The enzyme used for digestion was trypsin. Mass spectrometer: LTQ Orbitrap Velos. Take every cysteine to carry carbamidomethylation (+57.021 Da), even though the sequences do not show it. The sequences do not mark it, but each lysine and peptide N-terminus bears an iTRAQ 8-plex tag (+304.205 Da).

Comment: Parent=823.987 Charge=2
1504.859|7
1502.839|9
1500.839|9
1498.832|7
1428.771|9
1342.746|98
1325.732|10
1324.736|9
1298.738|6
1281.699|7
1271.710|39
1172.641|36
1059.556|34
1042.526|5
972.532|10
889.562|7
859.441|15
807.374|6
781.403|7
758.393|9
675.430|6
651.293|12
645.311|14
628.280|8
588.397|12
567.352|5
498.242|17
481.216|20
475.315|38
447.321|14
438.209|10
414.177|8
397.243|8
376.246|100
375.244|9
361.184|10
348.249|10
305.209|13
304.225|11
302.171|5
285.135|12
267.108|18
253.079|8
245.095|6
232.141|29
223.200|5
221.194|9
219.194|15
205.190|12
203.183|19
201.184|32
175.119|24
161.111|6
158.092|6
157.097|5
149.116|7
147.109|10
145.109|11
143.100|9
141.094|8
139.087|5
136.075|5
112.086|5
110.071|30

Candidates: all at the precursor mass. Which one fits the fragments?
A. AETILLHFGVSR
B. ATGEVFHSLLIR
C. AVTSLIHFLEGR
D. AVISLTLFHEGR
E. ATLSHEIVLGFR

It's D: AVISLTLFHEGR.

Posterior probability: 0.90
What each peak is: 110.071 (imm(H)), 112.086 (imm(R-NH3)), 158.092 (y_1-NH3), 175.119 (y_1), 232.141 (y_2), 267.108 (int(HE)), 285.135 (int(FH)), 302.171 (int(SLT)), 348.249 (a_1), 361.184 (y_3), 376.246 (b_1), 414.177 (int(FHE)), 447.321 (a_2), 475.315 (b_2), 481.216 (y_4-NH3), 498.242 (y_4), 588.397 (b_3), 628.280 (y_5-NH3), 645.311 (y_5), 675.430 (b_4), 758.393 (y_6), 859.441 (y_7), 889.562 (b_6), 972.532 (y_8), 1042.526 (y_9-NH3), 1059.556 (y_9), 1172.641 (y_10), 1271.710 (y_11)